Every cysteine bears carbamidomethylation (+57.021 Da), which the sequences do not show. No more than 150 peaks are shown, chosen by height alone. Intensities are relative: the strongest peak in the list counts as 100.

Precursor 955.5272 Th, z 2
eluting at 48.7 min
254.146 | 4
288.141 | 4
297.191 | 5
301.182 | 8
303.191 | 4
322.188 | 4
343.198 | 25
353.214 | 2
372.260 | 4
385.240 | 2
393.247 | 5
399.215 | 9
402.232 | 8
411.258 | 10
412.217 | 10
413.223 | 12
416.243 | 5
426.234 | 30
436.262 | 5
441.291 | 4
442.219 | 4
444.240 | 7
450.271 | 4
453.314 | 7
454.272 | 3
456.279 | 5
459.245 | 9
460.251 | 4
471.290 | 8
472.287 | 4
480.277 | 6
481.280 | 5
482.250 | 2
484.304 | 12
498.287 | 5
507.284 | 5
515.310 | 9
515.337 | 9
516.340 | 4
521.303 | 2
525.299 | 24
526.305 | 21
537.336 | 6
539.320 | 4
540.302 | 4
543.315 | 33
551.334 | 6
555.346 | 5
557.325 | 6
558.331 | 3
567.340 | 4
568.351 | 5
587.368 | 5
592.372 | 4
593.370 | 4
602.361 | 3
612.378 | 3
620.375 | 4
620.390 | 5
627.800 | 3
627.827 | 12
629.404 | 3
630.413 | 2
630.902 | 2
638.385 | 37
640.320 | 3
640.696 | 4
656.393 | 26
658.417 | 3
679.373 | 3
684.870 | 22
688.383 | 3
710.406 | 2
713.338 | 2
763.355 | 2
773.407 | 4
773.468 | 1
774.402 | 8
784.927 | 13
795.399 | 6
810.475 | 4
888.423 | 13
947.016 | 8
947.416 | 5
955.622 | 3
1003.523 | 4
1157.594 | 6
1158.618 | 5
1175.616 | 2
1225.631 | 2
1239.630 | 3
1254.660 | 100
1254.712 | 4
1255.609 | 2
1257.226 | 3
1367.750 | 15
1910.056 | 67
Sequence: ATGLTVLPGVIDSQVHFR (prob. 0.99)
Molecular formula: C86H140N24O25
Monoisotopic mass: 1909.0421 Da
Precursor mass error: -1.2 ppm
Protein: Dihydroorotase (CCNA_00392, A0A0H3C5S1)
Organism: Caulobacter vibrioides
Peptide ends: one end was not made by the enzyme
Order taken from the database: A1-L4, V10-I11, S13-V15, F17-R18
Assigned peaks: 322.188 (y2+ +FR); 459.245 (y3+ +H); 773.407 (y6+ +SQV); 888.423 (y7+ +D); 1157.594 (y10+ +GVI); 1254.660 (y11+ +P); 627.827 (y11++); 1367.750 (y12+ +L); 343.198 (b4+); 444.240 (b5+ +T); 543.315 (b6+ +V); 656.393 (b7+ +L); 810.475 (b9+ +PG); 442.219 (y3-NH3+); 540.302 (y4-H2O+); 426.234 (b5-H2O+); 525.299 (b6-H2O+); 638.385 (b7-H2O+); 947.016 (precursor-NH3++); 1910.056 (precursor+); 411.258 (internal TVLP); 460.251 (y3+ isotope)

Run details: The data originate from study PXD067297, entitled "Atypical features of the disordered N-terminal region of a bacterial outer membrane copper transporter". Organism: Caulobacter vibrioides NA1000. Sample conditions: strain: NA1000; medium: PYE. Proteolysis was carried out with trypsin. Instrument of acquisition: timsTOF Pro.